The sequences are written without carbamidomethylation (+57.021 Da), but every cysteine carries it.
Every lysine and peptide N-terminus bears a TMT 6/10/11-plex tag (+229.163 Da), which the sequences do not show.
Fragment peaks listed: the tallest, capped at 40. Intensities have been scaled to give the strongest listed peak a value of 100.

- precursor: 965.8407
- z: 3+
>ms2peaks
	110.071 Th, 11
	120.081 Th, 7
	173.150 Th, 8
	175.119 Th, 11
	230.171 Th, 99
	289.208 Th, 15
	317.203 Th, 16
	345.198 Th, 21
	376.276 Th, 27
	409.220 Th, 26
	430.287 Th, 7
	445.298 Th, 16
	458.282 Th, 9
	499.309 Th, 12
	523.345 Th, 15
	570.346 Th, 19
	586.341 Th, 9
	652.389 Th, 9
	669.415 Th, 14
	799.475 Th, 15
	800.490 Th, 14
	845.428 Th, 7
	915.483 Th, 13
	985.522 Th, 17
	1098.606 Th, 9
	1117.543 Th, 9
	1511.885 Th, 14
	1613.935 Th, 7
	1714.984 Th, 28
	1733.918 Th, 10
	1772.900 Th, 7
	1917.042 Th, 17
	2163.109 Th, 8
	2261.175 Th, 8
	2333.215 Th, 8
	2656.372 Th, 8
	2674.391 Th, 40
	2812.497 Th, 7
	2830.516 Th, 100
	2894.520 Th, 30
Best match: SM(ox)VAVMDSDTTGKLGFEEFK - medium; else SMVAVM(ox)DSDTTGKLGFEEFK - very low
Positional isomers that this scan does not fully resolve.
Source protein: Calpain small subunit 1 (CAPNS1, P04632)
Protein's organism: Homo sapiens
Observed mass: 2894.500 Da
Peak assignments for the leading candidate:
- 376.276: y1
- 523.345: y2
- 652.389: y3
- 985.522: y6
- 1098.606: y7
- 1613.935: y10
- 1714.984: y11
- 1917.042: y13
- 2163.109: y15
- 2333.215: y17
- 317.203: b1
- 499.309: b3-CH4SO
- 570.346: b4-CH4SO
- 669.415: b5-CH4SO
- 915.483: b7-CH4SO
- 1117.543: b9-CH4SO
- 1733.918: b13-CH4SO
- 289.208: a1
- 120.081: imm F
- 230.171: cleaved tag

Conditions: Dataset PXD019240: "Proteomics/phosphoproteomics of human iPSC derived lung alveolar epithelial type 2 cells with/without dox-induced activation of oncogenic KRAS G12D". Origin (species): Homo sapiens. Conditions of this sample: strain: iPSC line with NKX2-1 GFP and SFTPC tdTomato reporters; material: iPSC-derived alveolar epithelial type 2 cells; genotype: doxycycline-inducible KRAS G12D in AAVS1; extract: whole proteome; tmt mix: doxycycline vs vehicle. Proteins were proteolysed with trypsin. The peptides were measured on Q Exactive HF-X. The peak lists were processed by MaxQuant, which moves fragments of known charge to their 1+ m/z.